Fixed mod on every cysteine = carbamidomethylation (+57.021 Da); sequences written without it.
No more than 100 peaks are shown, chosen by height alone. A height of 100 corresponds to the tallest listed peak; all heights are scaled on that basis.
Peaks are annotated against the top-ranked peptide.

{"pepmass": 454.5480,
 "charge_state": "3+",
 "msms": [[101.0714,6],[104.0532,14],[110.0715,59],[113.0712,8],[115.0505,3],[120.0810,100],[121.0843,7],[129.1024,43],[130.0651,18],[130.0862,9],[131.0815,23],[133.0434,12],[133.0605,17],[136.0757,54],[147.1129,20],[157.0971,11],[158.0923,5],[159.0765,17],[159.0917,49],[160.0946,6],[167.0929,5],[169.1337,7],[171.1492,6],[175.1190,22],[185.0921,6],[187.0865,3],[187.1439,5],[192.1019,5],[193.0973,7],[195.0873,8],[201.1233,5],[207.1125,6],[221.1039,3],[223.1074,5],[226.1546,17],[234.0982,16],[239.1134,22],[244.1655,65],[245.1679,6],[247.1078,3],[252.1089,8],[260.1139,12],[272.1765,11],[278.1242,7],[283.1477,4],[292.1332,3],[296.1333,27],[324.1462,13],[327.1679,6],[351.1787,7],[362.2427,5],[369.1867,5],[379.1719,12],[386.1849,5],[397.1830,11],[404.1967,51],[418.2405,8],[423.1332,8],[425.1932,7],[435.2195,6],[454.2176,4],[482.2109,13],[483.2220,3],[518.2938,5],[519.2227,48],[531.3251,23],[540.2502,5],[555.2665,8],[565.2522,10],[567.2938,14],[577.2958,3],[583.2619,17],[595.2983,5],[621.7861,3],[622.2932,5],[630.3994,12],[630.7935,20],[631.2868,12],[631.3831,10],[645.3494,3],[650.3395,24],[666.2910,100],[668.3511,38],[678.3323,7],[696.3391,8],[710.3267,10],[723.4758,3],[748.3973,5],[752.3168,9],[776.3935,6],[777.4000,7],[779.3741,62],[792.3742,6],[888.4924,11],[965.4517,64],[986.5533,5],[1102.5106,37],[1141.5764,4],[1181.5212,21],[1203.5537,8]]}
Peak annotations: 120.08 = imm(F) | 666.29 = y_5 | 244.17 = y_2 | 965.45 = y_7 | 779.37 = y_6 | 110.07 = imm(H) | 404.20 = y_3 | 159.09 = imm(W) | 519.22 = y_4 | 129.10 = y_1-H2O | 668.35 = a_6 | 1102.51 = y_8 | 296.13 = internal GTH | 131.08 = a_2 | 239.11 = internal TH | 147.11 = y_1 | 630.79 = y_10 2+ | 159.08 = b_2 | 583.26 = b_5 | 226.15 = y_2-H2O | 482.21 = internal GTHW | 324.15 = internal HW | 260.11 = y_4 2+ | 379.17 = b_4-H2O | 133.04 = imm(C(cam)) | 397.18 = b_4 | 565.25 = b_5-H2O | 130.09 = y_1-NH3 | 423.13 = internal FDC | 555.27 = a_5 | 696.34 = b_6 | 1203.55 = y_9 | 678.33 = b_6-H2O | 278.12 = internal GTH-H2O | 425.19 = internal THW | 121.08 = imm(F) 13C | 245.17 = y_2 13C | 160.09 = imm(W) 13C | 369.19 = a_4 | 386.18 = y_3-H2O | 621.79 = y_10-H2O 2+ | 221.10 = internal TH-H2O | 292.13 = b_5 2+
Call: TGTHWIFDCPK (firm, 99%)
Elemental formula: C62H88N16O17S
Calculated monoisotopic mass: 1360.6234 Da
Explained intensity: 67%
Bond coverage: 10 of 10
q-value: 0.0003
Source protein: N.vectensis toxin 4 (A0A5J6K6K4)
Position in protein: 55-65
Organism: Nematostella vectensis
Measured neutral mass: 1360.622 Da
Residues whose order the peaks leave open: none

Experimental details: The sample originates from Nematostella vectensis. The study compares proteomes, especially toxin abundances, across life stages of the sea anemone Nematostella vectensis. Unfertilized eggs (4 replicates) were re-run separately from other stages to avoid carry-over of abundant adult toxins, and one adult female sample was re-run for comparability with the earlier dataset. Digestion of the proteins employed trypsin. These spectra were measured on Q Exactive. The peak lists were processed by MaxQuant, which moves fragments of known charge to their 1+ m/z.